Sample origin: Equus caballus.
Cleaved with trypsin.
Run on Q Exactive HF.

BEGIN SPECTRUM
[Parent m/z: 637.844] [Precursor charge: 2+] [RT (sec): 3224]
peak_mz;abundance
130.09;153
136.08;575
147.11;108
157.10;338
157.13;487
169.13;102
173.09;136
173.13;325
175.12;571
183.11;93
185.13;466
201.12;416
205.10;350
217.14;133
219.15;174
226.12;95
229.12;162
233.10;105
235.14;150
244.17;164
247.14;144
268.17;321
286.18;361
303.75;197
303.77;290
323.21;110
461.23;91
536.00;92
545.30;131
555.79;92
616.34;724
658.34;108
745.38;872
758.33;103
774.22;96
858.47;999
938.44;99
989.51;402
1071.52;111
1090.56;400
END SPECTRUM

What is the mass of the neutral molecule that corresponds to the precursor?
It comes to 1273.673 Da, via (m/z − 1.00728) × 2.

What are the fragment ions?
175.12,y1
545.30,y4
616.34,y5
745.38,y6
858.47,y7
989.51,y8
1090.56,y9
185.13,b2
286.18,b3
268.17,b3-18
157.13,a2
173.09,int. AT
205.10,int. TM-28
233.10,int. TM

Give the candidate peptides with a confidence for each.
1. LATMLEALQER (0.99)

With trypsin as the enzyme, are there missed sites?
None present.

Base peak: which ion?
The identity of the m/z 858.47 peak is y7: the last 7 residues (LEALQER), charge 1+.